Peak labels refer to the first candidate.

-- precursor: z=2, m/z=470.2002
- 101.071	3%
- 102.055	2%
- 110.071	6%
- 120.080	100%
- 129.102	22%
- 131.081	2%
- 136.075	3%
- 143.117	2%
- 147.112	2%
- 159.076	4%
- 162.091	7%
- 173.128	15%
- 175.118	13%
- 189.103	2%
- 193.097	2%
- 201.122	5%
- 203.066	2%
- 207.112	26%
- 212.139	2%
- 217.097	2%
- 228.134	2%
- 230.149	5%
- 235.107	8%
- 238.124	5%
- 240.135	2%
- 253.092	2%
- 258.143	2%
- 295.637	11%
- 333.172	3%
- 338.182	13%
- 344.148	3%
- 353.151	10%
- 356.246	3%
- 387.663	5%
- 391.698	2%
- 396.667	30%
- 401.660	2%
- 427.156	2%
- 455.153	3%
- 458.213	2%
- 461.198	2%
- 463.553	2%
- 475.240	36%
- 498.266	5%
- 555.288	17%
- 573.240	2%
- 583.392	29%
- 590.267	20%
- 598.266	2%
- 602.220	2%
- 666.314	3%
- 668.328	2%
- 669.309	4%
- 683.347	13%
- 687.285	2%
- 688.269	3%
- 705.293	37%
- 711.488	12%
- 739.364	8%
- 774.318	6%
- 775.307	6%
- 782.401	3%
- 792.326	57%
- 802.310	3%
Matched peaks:
  175.118 y(1)
  338.182 y(2)
  475.240 y(3)
  590.267 y(4)
  295.637 y(4)²⁺
  705.293 y(5)
  353.151 y(5)²⁺
  792.326 y(6)
  396.667 y(6)²⁺
  235.107 b(2)
  602.220 b(5)
  458.213 y(3)-NH3
  573.240 y(4)-NH3
  687.285 y(5)-H2O
  688.269 y(5)-NH3
  344.148 y(5)-H2O²⁺
  774.318 y(6)-H2O
  387.663 y(6)-H2O²⁺
  217.097 b(2)-H2O
  207.112 a(2)
  461.198 precursor-H2O²⁺
  203.066 SD internal
  253.092 DH internal
  455.153 SDDH internal
  110.071 imm H
  120.080 imm F
  136.075 imm Y
Rank 1: FSDDHYR
Match confidence: 99%
Modifications: none; Calculated mass: 938.3882 Da; Precursor error: -2.5 ppm; Share of listed intensity explained: 66%; Bond coverage: 6 of 6; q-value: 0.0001; Species: Homo sapiens; Observed mass: 938.386 Da

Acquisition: Sample organism: Homo sapiens. Conditions of this sample: material: retinal pigment epithelium, organelle-enriched fraction; clinical group: early AMD (Minnesota Grading System stage 2). Digestion of the proteins employed trypsin. Instrument used: Orbitrap Fusion Lumos.